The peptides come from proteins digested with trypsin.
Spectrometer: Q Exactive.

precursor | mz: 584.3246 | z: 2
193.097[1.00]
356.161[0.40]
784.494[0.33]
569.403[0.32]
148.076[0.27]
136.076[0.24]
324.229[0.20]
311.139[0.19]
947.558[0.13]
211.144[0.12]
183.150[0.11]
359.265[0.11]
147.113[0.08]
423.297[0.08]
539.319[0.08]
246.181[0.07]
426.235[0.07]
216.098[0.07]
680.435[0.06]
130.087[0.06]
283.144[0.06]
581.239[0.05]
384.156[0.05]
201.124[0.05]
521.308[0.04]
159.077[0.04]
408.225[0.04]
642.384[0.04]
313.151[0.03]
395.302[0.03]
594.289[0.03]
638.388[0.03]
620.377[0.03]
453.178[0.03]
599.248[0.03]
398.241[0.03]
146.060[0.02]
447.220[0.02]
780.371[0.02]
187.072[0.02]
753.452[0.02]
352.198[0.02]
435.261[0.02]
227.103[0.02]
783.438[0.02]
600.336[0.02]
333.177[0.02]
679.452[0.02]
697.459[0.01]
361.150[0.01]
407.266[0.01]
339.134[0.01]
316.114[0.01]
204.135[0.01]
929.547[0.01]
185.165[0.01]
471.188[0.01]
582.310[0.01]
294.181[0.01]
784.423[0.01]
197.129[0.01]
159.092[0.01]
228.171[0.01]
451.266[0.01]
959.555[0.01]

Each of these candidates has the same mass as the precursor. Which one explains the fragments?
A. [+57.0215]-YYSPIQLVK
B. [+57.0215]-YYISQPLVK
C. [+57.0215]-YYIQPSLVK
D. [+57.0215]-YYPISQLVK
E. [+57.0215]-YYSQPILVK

E.

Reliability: 90%
Fragment annotation: 130.087 [y1-NH3]; 136.076 [Y immonium]; 147.113 [y1]; 183.150 [PI-CO internal]; 193.097 [a1]; 211.144 [PI internal]; 216.098 [SQ internal]; 228.171 [y2-H2O]; 246.181 [y2]; 313.151 [SQP internal]; 324.229 [PIL internal]; 356.161 [a2]; 359.265 [y3]; 384.156 [b2]; 423.297 [PILV internal]; 426.235 [SQPI internal]; 453.178 [b3-H2O]; 471.188 [b3]; 569.403 [y5]; 581.239 [b4-H2O]; 599.248 [b4]; 680.435 [y6-NH3]; 697.459 [y6]; 784.494 [y7]; 929.547 [y8-H2O]; 947.558 [y8]